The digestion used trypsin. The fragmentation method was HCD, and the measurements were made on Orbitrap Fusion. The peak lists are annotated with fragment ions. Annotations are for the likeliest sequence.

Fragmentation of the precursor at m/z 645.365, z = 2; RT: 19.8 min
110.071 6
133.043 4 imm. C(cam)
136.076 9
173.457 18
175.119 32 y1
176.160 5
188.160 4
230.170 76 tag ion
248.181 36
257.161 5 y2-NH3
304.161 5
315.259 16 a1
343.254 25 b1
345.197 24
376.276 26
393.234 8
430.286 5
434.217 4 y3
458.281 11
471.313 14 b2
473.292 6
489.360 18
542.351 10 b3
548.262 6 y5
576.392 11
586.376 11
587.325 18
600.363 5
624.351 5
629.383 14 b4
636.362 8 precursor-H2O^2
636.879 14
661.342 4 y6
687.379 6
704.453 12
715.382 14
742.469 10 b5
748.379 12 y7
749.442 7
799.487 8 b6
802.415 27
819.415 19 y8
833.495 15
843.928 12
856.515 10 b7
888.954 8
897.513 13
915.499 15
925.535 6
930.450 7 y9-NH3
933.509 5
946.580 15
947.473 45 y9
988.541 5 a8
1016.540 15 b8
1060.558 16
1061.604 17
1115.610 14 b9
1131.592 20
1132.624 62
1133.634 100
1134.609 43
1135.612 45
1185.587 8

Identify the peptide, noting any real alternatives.
[TMT6plex]-IQASLGGC[Carbamidomethyl]VR
How sure: 99%

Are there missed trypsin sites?
No site was missed.

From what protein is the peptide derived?
Long-chain-fatty-acid--CoA ligase 6 (ACSL6, Q9UKU0), residues 420 to 429.

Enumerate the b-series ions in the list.
b1, b2, b3, b4, b5, b6, b7, b8 and b9.